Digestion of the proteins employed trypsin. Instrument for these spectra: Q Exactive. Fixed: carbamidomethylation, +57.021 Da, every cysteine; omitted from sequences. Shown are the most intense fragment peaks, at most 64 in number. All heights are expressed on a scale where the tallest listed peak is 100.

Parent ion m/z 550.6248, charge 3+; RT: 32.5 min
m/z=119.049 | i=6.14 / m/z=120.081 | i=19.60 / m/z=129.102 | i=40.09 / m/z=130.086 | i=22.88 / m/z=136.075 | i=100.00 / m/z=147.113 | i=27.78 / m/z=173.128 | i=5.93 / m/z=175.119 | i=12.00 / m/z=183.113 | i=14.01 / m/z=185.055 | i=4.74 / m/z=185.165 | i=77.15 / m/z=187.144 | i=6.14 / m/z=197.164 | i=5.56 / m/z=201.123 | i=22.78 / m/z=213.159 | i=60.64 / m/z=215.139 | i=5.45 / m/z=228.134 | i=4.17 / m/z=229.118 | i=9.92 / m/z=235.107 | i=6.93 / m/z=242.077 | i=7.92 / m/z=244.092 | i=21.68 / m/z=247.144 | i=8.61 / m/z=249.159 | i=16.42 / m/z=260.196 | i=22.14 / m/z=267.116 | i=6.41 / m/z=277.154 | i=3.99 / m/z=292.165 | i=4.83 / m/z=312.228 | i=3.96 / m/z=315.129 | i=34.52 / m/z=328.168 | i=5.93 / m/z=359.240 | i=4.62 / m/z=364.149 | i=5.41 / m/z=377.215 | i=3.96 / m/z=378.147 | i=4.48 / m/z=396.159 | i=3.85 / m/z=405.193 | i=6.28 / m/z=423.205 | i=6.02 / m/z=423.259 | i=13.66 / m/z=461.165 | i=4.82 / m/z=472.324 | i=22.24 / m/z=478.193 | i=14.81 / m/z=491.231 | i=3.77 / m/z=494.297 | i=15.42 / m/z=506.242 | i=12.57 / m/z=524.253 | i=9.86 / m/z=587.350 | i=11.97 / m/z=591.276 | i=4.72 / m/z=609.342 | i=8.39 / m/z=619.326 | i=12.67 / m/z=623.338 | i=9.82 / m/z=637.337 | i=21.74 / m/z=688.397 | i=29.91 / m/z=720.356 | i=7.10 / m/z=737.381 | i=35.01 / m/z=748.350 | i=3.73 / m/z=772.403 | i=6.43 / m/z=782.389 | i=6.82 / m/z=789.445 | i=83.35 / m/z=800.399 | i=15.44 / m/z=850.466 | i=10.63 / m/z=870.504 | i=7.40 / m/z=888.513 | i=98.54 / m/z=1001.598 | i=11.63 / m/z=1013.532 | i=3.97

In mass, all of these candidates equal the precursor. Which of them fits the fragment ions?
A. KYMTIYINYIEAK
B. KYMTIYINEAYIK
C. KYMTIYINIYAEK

It is B, KYMTIYINEAYIK. Count the b and y ions that match: 10 for A, 13 for B and 10 for C.

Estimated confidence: secure, 99%
What each peak is: 129.102: y1-H2O, 130.086: y1-NH3, 136.075: imm Y, 147.113: y1, 260.196: y2, 292.165: b2, 315.129: int. NEA, 364.149: int. EAY, 378.147: int. YMT-H2O, 396.159: int. YMT, 405.193: b3-H2O, 423.205: b3, 423.259: y3, 478.193: int. NEAY, 494.297: y4, 506.242: b4-H2O, 524.253: b4, 609.342: a5, 619.326: b5-H2O, 623.338: y5, 637.337: b5, 720.356: y6-NH3, 737.381: y6, 772.403: a6, 782.389: b6-H2O, 800.399: b6, 850.466: y7, 1013.532: y8
Probably co-isolated: VLVTTDLLAR, charge 2, m/z 550.84; its peaks: 175.119: y1, 213.159: b2, 312.228: b3, 359.240: y3, 472.324: y4, 587.350: y5, 688.397: y6, 789.445: y7, 888.513: y8, 1001.598: y9